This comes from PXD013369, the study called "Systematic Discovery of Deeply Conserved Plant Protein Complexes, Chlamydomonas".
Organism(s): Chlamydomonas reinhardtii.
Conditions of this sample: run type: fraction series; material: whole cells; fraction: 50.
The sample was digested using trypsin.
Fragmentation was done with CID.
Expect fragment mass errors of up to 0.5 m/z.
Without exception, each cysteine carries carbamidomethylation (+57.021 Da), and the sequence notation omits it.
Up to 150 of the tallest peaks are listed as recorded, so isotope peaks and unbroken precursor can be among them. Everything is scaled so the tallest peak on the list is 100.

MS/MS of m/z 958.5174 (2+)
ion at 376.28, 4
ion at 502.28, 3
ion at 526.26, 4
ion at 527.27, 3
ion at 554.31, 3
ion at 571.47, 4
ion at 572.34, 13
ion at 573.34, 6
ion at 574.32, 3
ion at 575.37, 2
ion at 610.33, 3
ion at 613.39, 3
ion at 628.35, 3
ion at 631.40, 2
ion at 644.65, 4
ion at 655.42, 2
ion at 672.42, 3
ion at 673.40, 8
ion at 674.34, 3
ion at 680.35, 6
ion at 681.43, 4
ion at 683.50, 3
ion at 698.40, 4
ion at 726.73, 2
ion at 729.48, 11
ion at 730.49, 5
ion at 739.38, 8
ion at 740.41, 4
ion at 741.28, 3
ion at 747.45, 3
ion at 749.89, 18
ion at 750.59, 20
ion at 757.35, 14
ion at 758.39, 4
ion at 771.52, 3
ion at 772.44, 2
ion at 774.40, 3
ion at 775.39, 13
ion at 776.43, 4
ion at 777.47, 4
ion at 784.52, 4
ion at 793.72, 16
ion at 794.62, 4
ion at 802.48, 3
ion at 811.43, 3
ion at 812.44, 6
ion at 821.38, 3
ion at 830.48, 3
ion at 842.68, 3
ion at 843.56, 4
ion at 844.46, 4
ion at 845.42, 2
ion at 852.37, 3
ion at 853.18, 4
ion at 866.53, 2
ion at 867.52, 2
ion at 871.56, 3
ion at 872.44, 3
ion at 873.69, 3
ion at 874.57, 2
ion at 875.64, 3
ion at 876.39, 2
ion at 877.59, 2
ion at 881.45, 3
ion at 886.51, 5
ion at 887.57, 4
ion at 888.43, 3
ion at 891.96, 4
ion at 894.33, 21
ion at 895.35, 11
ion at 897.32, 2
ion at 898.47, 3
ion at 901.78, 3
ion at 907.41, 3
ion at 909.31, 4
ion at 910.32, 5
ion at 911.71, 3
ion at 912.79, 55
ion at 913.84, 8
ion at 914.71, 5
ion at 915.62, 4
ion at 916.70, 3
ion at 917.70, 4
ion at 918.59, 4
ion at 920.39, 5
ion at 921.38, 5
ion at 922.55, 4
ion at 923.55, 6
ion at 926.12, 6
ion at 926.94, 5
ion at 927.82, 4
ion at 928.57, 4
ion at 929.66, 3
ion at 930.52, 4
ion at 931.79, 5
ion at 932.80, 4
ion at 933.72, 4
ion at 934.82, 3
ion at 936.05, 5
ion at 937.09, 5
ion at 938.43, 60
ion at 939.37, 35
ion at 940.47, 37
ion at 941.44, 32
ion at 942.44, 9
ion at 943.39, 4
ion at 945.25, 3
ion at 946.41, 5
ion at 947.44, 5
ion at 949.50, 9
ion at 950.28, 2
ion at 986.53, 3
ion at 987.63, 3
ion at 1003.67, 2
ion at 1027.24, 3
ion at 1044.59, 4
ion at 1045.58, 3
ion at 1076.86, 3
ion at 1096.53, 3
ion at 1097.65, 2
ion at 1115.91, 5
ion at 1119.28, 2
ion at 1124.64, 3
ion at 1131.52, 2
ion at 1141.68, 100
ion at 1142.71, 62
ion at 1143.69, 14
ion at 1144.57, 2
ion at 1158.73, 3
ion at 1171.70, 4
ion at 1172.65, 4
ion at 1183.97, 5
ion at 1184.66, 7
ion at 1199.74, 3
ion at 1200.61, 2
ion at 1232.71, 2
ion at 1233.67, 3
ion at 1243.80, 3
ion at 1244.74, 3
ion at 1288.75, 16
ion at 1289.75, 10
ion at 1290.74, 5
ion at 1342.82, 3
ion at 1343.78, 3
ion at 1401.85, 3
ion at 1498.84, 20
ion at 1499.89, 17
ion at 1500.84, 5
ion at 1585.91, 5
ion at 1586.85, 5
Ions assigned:
y12	1141.68
y12 isotope	1142.71
y15	1498.84
y15^2	749.89
y15 isotope	1499.89
y16^2	793.72
y13	1288.75
b8-H2O or y7-NH3	757.35
b8	775.39
y13 isotope	1289.75
parent-H2O^2	949.50
y6	673.40
y16 isotope	1586.85
y16	1585.91
y11	1044.59
b8 isotope	776.43
y5	526.26
a9	844.46
y9	930.52
y10	987.63
a8	747.45
y7	774.40
y11 isotope	1045.58
b7-H2O	610.33
b9	872.44
y14	1401.85
y6 isotope	674.34
b11	986.53
b7	628.35
y6-H2O	655.42
Assignment: GSSVSPLFPGGGVTFGPKPK
Probability correct: 0.99
Alternatives: none
Modified residues: none | Elemental formula: C89H138N22O25 | Bonds covered: 11 of 19